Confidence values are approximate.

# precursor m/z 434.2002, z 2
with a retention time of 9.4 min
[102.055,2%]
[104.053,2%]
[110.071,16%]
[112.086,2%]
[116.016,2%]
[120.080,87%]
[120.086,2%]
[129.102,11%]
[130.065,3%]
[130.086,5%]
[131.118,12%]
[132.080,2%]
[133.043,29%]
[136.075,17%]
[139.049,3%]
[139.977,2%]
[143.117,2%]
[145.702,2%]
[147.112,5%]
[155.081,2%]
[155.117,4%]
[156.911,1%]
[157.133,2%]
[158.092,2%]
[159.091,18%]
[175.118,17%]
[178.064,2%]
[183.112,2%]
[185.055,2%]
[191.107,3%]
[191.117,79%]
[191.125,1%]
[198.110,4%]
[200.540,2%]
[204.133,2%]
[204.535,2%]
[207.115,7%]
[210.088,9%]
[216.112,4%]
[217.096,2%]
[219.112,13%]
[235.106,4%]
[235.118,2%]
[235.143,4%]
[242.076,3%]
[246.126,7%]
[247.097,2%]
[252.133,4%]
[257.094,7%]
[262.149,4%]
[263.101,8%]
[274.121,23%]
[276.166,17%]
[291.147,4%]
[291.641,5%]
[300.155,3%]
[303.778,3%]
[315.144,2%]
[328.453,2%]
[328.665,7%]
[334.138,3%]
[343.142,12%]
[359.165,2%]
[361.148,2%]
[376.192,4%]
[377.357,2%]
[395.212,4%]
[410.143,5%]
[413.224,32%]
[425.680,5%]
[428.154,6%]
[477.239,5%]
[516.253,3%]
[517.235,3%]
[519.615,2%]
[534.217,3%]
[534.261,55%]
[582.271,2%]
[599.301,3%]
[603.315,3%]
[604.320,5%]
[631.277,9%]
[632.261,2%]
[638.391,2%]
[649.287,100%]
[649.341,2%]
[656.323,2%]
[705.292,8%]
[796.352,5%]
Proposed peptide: AFN(deam)GTNSR, 99%
Modifications: deamidation on N3
Elemental formula: C35H54N12O14
Precursor mass error: -2.8 ppm
Bond coverage: 7 of 7
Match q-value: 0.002
Order not shown by the fragments: none
Annotated peaks: y1 175.118, y2 262.149, y3 376.192, y4 477.239, y5 534.261, y6 649.287, y7 796.352, b2 219.112, b3 334.138, y1-NH3 158.092, y3-NH3 359.165, y5-H2O 516.253, y5-NH3 517.235, y6-H2O 631.277, y6-NH3 632.261, a2 191.117, int(FN(deam)-CO) 235.106, int(FN(deam)) 263.101, immonium R-NH3 112.086, immonium F 120.080

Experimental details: Sample source (organism): Actinia fragacea. Digestion was done with trypsin. Instrument and fragmentation method: Q Exactive HF, HCD.